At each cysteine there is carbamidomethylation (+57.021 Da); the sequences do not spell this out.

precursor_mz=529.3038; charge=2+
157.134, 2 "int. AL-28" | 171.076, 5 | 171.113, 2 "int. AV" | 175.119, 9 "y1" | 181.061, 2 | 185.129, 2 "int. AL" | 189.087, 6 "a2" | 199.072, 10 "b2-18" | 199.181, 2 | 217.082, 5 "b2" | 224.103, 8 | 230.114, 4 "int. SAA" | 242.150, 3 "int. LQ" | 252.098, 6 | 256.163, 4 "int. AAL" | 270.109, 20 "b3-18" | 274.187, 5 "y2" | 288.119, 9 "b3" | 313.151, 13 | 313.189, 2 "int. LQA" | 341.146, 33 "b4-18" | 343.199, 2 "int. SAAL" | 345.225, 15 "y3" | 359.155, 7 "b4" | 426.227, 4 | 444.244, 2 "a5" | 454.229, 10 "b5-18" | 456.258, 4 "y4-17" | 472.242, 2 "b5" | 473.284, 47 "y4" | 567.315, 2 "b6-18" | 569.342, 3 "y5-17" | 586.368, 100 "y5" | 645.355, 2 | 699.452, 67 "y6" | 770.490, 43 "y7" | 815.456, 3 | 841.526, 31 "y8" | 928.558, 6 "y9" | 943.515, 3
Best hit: ESAALLQAVR - secure, 99%
Elemental formula: C45H80N14O15; Calculated mass: 1056.5928 Da; Share of listed intensity explained: 90%; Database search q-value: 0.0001; From protein: Spectrin beta chain, non-erythrocytic 1 isoform X1 (LOC113507246, A0A7E5WZP3); Protein positions: 1619-1628; Protein's organism: Trichoplusia ni; Neutral mass: 1056.593 Da; Residues the ladder does not order: none

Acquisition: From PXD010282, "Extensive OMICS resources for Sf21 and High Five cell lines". The study's record names Spodoptera frugiperda and Trichoplusia ni. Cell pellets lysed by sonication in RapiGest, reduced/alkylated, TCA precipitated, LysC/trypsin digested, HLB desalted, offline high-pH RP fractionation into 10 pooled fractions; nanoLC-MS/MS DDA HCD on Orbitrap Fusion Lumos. Experimental condition: strain: High Five; material: cells; extract: tryptic peptides, high pH reversed-phase prefractionated; method: MaxQuant Andromeda peak list, HCD FTMS. Proteins were digested with trypsin. Charge deconvolution was applied to those fragments whose charge was readable.